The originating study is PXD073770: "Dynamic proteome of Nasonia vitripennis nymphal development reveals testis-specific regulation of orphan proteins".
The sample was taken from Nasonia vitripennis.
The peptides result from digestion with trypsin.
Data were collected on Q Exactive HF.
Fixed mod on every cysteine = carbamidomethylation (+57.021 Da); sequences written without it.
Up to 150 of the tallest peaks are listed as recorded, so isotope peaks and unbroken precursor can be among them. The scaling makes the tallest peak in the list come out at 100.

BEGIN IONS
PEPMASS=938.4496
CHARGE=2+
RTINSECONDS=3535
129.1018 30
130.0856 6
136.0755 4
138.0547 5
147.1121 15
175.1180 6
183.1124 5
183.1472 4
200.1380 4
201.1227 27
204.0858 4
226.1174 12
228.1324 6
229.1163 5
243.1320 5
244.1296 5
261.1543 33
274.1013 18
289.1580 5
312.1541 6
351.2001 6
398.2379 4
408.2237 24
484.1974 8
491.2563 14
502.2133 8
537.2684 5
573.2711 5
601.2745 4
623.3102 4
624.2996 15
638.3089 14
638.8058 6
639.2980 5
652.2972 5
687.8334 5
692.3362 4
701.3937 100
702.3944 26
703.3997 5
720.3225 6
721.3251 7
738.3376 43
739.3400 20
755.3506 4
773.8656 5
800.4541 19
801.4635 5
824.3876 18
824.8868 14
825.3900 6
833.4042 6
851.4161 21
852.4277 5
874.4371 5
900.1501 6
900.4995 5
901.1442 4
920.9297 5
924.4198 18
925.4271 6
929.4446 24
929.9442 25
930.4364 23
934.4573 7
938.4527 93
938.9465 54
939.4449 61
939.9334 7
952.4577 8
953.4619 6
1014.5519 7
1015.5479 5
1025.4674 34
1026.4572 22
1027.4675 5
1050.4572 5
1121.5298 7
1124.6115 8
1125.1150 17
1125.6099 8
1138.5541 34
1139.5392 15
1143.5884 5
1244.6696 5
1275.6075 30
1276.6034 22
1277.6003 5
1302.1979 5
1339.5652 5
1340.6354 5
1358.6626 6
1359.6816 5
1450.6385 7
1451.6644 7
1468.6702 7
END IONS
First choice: EVTGDVHLTWNSEFNK
ID confidence: 99%
Monoisotopic mass: 1874.8799 Da; Bond coverage: 13 of 15; Residues whose order the peaks leave open: E1-V2, G4-D5
Peak annotations: 738.34 b7; 1138.55 b10; 1025.47 y8; 261.15 y2; 129.10 y1-H2O; 1275.61 y10; 201.12 a2; 929.94 precursor-H2O²⁺ M+1; 408.22 y3; 929.44 precursor-H2O²⁺; 1276.60 y10 M+1; 851.42 b8; 739.34 b7 M+1; 824.39 y14²⁺; 924.42 y7; 274.10 internal TGD; 624.30 y5; 147.11 y1; 824.89 y14²⁺ M+1; 638.31 y10²⁺; 952.46 b9; 484.20 b5-H2O; 502.21 b5; 934.46 b9-H2O; 1450.64 b13-H2O; 1121.53 y9-NH3; 1468.67 b13; 833.40 b8-H2O; 825.39 y14²⁺ M+2; 720.32 b7-H2O; 925.43 y7 M+1; 953.46 b9 M+1; 312.15 b3-H2O; 638.81 y10²⁺ M+1; 130.09 y1-NH3; 229.12 b2; 537.27 y4; 773.87 y13²⁺; 687.83 y11²⁺; 244.13 y2-NH3; 1277.60 y10 M+2; 601.27 b6